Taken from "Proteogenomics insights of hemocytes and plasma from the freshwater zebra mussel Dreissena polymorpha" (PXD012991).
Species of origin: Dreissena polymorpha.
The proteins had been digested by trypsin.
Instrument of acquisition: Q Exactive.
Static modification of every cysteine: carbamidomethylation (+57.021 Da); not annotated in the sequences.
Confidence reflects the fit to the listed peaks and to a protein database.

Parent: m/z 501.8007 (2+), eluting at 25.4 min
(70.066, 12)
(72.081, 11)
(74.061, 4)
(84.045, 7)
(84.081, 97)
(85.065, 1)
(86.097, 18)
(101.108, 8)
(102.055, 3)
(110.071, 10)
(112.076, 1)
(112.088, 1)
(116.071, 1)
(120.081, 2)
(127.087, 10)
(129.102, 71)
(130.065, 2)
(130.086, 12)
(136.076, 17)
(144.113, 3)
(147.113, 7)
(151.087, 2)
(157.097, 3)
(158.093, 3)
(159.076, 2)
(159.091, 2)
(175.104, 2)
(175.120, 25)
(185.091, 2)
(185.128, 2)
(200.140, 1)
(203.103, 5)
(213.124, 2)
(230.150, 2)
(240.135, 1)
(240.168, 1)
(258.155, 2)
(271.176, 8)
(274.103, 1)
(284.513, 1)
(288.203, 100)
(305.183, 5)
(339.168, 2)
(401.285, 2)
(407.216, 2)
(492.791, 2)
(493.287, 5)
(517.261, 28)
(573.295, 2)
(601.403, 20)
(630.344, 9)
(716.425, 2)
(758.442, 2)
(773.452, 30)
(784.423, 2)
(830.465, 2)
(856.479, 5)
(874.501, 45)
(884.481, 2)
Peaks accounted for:
* 175.120 = y1 +R
* 288.203 = y2 +L
* 401.285 = y3 +I
* 601.403 = y5 +TV
* 716.425 = y6 +D
* 773.452 = y7 +G
* 874.501 = y8 +T
* 230.150 = b2 +KT
* 158.093 = y1-NH3
* 271.176 = y2-NH3
* 856.479 = y8-H2O
* 213.124 = b2-NH3
* 101.108 = a1
* 492.791 = prec-H2O 2+
* 493.287 = prec-NH3 2+
* 159.076 = internal TG
* 274.103 = internal TGD
* 72.081 = immonium V
* 74.061 = immonium T
* 84.081 = immonium K-NH3
* 86.097 = immonium L/I
* 112.088 = immonium R-NH3
Putative IDs: {"KTGDTVILR": "99%"}
Mods: none
Protein match: PDZ domain-containing protein (DPMN_000732, A0A9D4MK47)
Residues: 300-308
Organism: Dreissena polymorpha